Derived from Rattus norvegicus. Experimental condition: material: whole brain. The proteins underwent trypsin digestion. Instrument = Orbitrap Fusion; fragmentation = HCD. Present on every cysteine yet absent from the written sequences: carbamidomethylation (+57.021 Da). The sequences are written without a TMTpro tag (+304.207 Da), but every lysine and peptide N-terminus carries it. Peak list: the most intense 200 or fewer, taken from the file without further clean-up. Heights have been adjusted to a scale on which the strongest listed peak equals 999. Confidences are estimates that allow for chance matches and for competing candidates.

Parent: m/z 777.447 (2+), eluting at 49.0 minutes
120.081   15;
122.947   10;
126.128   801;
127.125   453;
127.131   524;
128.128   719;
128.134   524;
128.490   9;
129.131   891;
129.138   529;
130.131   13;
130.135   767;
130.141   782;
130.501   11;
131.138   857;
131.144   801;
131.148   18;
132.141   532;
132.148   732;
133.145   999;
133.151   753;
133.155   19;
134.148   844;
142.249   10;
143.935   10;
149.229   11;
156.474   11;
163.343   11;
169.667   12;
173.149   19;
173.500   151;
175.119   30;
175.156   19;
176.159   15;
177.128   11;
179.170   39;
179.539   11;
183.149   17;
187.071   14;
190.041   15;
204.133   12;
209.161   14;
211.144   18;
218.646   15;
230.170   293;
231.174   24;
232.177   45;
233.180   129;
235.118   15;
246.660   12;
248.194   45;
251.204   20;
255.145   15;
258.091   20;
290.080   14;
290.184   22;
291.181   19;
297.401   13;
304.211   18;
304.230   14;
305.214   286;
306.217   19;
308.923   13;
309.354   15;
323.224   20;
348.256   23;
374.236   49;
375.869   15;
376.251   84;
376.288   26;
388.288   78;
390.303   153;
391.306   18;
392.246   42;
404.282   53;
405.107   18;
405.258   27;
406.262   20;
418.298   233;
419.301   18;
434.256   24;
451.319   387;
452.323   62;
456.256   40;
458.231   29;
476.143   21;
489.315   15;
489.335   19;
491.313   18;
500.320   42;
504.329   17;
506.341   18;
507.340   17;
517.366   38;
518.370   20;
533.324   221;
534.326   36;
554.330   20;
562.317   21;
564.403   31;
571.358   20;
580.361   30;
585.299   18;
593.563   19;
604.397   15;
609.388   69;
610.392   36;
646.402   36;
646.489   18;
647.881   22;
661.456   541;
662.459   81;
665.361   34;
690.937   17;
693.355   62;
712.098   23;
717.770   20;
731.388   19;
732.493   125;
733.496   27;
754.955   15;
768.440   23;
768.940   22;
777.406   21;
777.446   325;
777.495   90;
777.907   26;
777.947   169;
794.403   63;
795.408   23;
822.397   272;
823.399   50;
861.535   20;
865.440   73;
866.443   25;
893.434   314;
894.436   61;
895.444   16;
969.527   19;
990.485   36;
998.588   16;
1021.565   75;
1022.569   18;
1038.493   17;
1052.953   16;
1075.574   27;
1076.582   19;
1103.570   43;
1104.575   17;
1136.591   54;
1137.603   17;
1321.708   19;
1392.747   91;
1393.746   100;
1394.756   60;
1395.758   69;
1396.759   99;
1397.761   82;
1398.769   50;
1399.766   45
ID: IDCEAPLK
Estimated confidence: 99%
Also possible: none found
Modifications: only the fixed ones
Chemical formula: C56[13C]14H118N12[15N]4O20S
Theoretical neutral mass: 1552.8780 Da
Matched intensity: 83%
Bond coverage: 7 of 7
Organism: Rattus norvegicus
Order not shown by the fragments: none
Annotation: 133.145 is reporter ion, 129.131 is reporter ion, 131.138 is reporter ion, 134.148 is reporter ion, 126.128 is reporter ion, 131.144 is reporter ion, 130.141 is reporter ion, 130.135 is reporter ion, 133.151 is reporter ion, 132.148 is reporter ion, 128.128 is reporter ion, 661.456 is y(3), 132.141 is reporter ion, 129.138 is reporter ion, 128.134 is reporter ion, 127.131 is reporter ion, 127.125 is reporter ion, 451.319 is y(1), 777.446 is p^2, 893.434 is b(5), 305.214 is intact tag, 822.397 is b(4), 418.298 is b(1), 533.324 is b(2), 777.947 is p^2 13C, 390.303 is a(1), 732.493 is y(4), 662.459 is y(3) 13C, 1021.565 is y(6), 865.440 is a(5), 794.403 is a(4), 452.323 is y(1) 13C, 693.355 is b(3), 894.436 is b(5) 13C, 1136.591 is y(7), 823.399 is b(4) 13C, 1103.570 is b(7), 990.485 is b(6), 534.326 is b(2) 13C, 665.361 is a(3), 564.403 is y(2), 1075.574 is a(7), 733.496 is y(4) 13C, 866.443 is a(5) 13C, 768.440 is p-H2O^2, 795.408 is a(4) 13C, 768.940 is p-H2O^2 13C, 476.143 is internal DCEA, 861.535 is y(5), 133.155 is reporter ion, 1076.582 is a(7) 13C, 306.217 is intact tag 13C, 211.144 is internal PL, 1022.569 is y(6) 13C, 391.306 is a(1) 13C, 405.107 is internal DCE, 131.148 is reporter ion, 419.301 is b(1) 13C, 183.149 is internal PL-CO, 1137.603 is y(7) 13C, 1104.575 is b(7) 13C, 895.444 is b(5) 13C2, 290.080 is internal CE, 130.131 is reporter ion